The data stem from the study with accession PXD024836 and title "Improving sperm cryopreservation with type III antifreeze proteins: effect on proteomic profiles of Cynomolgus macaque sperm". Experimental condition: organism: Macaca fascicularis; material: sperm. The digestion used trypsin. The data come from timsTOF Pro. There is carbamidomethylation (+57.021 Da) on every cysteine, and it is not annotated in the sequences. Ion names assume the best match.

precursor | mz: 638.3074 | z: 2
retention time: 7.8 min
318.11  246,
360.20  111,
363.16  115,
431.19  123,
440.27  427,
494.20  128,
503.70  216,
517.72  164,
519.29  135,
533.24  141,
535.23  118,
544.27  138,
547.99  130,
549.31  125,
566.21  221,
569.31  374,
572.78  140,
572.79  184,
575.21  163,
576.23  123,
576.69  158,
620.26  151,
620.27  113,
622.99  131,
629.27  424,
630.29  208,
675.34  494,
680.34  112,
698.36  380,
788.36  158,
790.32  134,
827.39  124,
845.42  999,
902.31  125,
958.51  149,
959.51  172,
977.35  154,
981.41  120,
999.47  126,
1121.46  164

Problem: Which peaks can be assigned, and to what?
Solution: y6 = 845.42 | y3 = 440.27 | y5 = 698.36 | y4 = 569.31 | b3 = 318.11 | y9++ = 572.79 | y7 isotope = 959.51 | y7 = 958.51 | y8++ = 544.27 | b4 = 431.19 | y5-H2O = 680.34

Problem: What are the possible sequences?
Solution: MGEIFEEHRK (0.99)